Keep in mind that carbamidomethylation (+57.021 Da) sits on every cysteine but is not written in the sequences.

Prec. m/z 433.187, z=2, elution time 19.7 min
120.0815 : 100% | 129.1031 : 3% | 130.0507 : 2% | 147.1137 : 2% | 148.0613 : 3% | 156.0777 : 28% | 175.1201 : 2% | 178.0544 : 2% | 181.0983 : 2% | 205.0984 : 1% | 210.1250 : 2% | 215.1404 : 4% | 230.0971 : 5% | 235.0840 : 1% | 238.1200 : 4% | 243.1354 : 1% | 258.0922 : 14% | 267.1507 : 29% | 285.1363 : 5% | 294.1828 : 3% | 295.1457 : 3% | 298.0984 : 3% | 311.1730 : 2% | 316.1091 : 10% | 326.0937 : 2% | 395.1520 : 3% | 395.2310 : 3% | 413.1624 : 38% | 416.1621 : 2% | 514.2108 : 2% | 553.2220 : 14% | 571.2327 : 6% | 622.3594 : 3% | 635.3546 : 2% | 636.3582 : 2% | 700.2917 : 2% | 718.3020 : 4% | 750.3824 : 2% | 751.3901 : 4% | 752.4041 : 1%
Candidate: FFGTPCH
Match confidence: confident, 99%
Formula: C40H52N10O10S
Theoretical neutral mass: 864.3589 Da
Explained intensity: 83%
Bonds covered: 6 of 6
Peptide ends: one end was not made by the enzyme
Order taken from the database: none
Annotation:
| m/z | ion |
|---|---|
| 120.08 | imm F |
| 156.08 | y1 |
| 205.10 | int FG |
| 230.10 | int PC-CO |
| 258.09 | int PC |
| 267.15 | a2 |
| 295.15 | b2 |
| 298.10 | y2-H2O |
| 316.11 | y2 |
| 395.15 | y3-H2O |
| 413.16 | y3 |
| 416.16 | int GTPC |
| 514.21 | y4 |
| 553.22 | y5-H2O |
| 571.23 | y5 |
| 700.29 | y6-H2O |
| 718.30 | y6 |

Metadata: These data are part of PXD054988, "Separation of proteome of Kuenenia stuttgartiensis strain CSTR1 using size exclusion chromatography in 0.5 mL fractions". The sample was sourced from Candidatus Kuenenia stuttgartensis. Sample conditions: run type: fraction series; strain: CSTR1; material: cell extract; extract: size exclusion fraction F17 (0.5 mL); fraction: F17. Cleavage enzyme: trypsin. Spectra were acquired by HCD fragmentation; the instrument was Orbitrap Fusion.